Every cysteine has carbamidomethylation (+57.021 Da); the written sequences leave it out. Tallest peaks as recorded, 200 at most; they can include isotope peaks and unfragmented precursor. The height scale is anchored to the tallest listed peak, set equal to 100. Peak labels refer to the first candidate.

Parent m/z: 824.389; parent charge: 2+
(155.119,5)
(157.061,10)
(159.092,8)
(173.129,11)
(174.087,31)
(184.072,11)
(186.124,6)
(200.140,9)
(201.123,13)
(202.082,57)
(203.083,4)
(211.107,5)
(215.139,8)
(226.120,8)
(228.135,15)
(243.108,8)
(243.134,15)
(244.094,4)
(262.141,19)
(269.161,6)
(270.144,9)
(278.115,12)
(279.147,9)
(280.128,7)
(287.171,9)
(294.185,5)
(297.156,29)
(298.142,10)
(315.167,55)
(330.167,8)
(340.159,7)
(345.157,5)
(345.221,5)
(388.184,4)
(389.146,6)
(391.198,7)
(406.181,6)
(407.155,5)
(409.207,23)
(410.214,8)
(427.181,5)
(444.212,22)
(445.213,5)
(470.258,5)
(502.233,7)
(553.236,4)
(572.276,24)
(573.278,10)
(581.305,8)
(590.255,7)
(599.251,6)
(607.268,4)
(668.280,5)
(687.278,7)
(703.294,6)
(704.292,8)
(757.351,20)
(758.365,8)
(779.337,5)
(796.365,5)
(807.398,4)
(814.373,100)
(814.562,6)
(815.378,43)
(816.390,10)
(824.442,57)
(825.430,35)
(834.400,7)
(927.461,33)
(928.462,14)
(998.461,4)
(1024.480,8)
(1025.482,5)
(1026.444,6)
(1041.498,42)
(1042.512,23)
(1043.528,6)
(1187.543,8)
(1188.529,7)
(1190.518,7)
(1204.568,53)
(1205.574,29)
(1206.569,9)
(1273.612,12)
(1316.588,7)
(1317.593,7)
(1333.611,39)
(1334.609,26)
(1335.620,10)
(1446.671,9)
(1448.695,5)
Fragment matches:
- y2, 262.14
- y3, 409.21
- y4, 572.28
- y6, 757.35
- y7, 814.37
- y8, 927.46
- y9, 1041.50
- y10, 1204.57
- y11, 1333.61
- y12, 1446.67
- b2, 202.08
- b3, 315.17
- b4, 444.21
- b5, 607.27
- b7, 834.40
- y3-H2O, 391.20
- y7-H2O, 796.37
- y9-NH3, 1024.48
- y10-NH3, 1187.54
- y11-NH3, 1316.59
- y13-H2O(2+), 758.37
- b2-H2O, 184.07
- b3-H2O, 297.16
- b3-NH3, 298.14
- b4-NH3, 427.18
- b5-NH3, 590.26
- b6-H2O, 703.29
- b6-NH3, 704.29
- a2, 174.09
- a3, 287.17
- SL-CO internal, 173.13
- NI-CO internal, 200.14
- SL internal, 201.12
- LE-CO internal, 215.14
- NI internal, 228.14
- GGQ internal, 243.11
- LE internal, 243.13
- YN internal, 278.12
- SLE internal, 330.17
- EYN-H2O internal, 389.15
- EYN internal, 407.16
- b2 iso1, 203.08
- y3 iso1, 410.21
- b4 iso1, 445.21
- y4 iso1, 573.28
- y7 iso1, 815.38
- y8 iso1, 928.46
- y9-NH3 iso1, 1025.48
- y10 iso1, 1205.57
- y10 iso2, 1206.57
- y11-NH3 iso1, 1317.59
- y11 iso1, 1334.61
- y11 iso2, 1335.62
Peptide call: NSLEYNIGGQYFDK, probability 99%
Modifications: none | Chemical formula: C74H106N18O25 | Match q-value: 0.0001 | Observed mass: 1646.763 Da

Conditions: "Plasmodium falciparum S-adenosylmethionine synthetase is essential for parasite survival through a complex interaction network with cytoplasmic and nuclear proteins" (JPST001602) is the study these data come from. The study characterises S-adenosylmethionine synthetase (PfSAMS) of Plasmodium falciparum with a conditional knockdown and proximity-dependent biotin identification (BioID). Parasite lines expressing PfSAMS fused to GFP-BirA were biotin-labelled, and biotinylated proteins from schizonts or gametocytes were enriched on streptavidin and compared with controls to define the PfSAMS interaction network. Sample details: organism: Plasmodium falciparum; strain: NF54; extract: streptavidin pull-down of biotinylated proteins; method: nanoLC-MS/MS Orbitrap Exploris 480 DDA positive mode. Proteolytic enzyme: trypsin. Frag. method: HCD.